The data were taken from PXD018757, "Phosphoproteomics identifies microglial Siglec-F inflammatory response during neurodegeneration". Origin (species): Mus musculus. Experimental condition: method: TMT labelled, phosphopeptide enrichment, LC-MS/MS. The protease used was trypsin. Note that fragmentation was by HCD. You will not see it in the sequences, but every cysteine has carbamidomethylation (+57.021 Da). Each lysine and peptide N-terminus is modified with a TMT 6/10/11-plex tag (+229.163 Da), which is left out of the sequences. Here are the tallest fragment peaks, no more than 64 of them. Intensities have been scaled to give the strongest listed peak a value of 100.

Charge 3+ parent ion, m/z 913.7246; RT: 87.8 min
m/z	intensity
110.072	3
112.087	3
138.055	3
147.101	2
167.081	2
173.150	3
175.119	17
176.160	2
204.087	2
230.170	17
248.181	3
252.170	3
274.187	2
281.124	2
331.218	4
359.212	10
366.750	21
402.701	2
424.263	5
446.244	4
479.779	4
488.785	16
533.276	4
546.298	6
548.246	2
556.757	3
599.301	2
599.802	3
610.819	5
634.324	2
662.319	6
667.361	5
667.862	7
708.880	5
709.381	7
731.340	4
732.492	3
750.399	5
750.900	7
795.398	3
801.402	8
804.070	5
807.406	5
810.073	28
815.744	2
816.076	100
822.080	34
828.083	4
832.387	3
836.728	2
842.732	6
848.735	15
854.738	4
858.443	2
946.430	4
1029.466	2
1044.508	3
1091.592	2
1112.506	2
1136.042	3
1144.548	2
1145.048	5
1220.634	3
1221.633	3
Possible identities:
1. ESSES(ph)TNT(ph)T(ph)IEDEDTKVR | fair, 80%
2. ESSEST(ph)NT(ph)T(ph)IEDEDTKVR | speculative, 20%
Too few site-determining ions to place the modification firmly.
Peak identities for the first candidate:
- y(1), 175.119
- y(2), 274.187
- y(4), 732.492
- y(4)(2+), 366.750
- y(5)(2+), 424.263
- y(6)(2+), 488.785
- y(7), 1091.592
- y(7)(2+), 546.298
- y(8), 1220.634
- y(8)(2+), 610.819
- y(9)(2+), 667.361
- b(1), 359.212
- b(2), 446.244
- b(3), 533.276
- b(4), 662.319
- y(6)-18(2+), 479.779
- y(10)-98(2+), 708.880
- b(5)-98, 731.340
- b(6)-98, 832.387
- b(7)-98, 946.430
- a(1), 331.218
- a(4), 634.324
- immonium R-17, 112.087
- whole tag, 230.170
- y(9)(2+) M+1, 667.862
- y(10)-98(2+) M+1, 709.381
- y(8) M+1, 1221.633